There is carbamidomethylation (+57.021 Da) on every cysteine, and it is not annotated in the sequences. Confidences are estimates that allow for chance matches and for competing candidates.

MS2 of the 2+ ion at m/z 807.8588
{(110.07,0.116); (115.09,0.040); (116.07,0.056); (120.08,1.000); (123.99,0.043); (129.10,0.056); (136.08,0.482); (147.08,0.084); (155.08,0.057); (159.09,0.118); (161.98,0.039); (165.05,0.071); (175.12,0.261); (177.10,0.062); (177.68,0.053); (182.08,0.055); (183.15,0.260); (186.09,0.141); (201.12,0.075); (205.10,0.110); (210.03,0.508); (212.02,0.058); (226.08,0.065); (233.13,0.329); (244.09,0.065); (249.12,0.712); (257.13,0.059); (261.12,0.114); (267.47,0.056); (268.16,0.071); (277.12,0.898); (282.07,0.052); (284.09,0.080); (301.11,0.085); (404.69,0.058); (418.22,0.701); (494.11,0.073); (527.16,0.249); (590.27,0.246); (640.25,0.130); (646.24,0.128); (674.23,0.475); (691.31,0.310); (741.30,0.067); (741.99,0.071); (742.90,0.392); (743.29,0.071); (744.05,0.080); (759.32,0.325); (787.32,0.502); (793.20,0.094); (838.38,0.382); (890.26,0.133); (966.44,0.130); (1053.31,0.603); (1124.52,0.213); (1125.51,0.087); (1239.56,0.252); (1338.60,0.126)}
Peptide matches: {"FEVDGTQFTGDWGR": 0.99}
Mods: none
Monoisotopic mass: 1613.7110 Da
Bond coverage: 7 of 13
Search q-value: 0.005
Order not fixed by the main ion series: F1-E2, V3-T6, G10-D11, W12-G13
Matched peaks:
y1 +R	175.12
y3 +WG	418.22
y5 +GD	590.27
y6 +T	691.31
y7 +F	838.38
y8 +Q	966.44
y12	1338.60
b2 +FE	277.12
b7-H2O	759.32
a2	249.12
imm. F	120.08
imm. W	159.09

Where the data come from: Species: Cercospora armoraciae. This study characterises the proteins in droplet exudate produced by the horseradish leaf spot pathogen Cercospora armoraciae grown on potato dextrose agar, to explore the exudate's possible role in virulence. A single pooled exudate sample was analysed by shotgun proteomics, with no comparison groups. Sample conditions: material: hyphal exudate droplets; medium: potato dextrose agar; time: 20 days growth. Digested with trypsin. Instrument for these spectra: Orbitrap Fusion Lumos.